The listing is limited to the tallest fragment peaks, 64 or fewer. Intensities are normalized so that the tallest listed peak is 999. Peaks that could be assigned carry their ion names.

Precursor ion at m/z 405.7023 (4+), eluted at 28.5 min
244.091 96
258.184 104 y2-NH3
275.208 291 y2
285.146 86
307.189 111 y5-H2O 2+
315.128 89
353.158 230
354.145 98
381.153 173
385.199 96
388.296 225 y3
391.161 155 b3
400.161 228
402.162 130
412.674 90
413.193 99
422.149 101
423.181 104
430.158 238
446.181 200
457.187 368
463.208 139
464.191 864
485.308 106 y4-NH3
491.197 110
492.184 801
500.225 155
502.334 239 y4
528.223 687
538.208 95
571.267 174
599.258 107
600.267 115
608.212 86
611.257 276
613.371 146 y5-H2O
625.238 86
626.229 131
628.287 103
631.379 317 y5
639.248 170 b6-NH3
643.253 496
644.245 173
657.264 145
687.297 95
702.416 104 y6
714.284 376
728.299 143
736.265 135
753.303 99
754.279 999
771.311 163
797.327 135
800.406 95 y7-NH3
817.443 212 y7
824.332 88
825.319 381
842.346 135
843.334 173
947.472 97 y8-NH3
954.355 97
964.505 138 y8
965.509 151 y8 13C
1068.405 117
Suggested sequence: FQDAGHFDAENIKK
Posterior probability: 99%
PTMs: none
Elemental formula: C72H106N20O23
Share of listed intensity explained: 21%
Backbone bonds with an ion: 8 of 13
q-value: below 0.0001
Taxon: Homo sapiens
Precursor neutral mass: 1618.780 Da
Stretches of unproven order: F1-D3, A4-H6

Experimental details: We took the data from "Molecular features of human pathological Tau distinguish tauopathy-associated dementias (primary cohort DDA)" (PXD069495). Sample species: Homo sapiens. Experimental condition: material: cerebral cortex; clinical group: Alzheimer disease; extract: sarkosyl-insoluble fraction. Proteolysis was carried out with trypsin. Mass spectrometer: timsTOF Pro.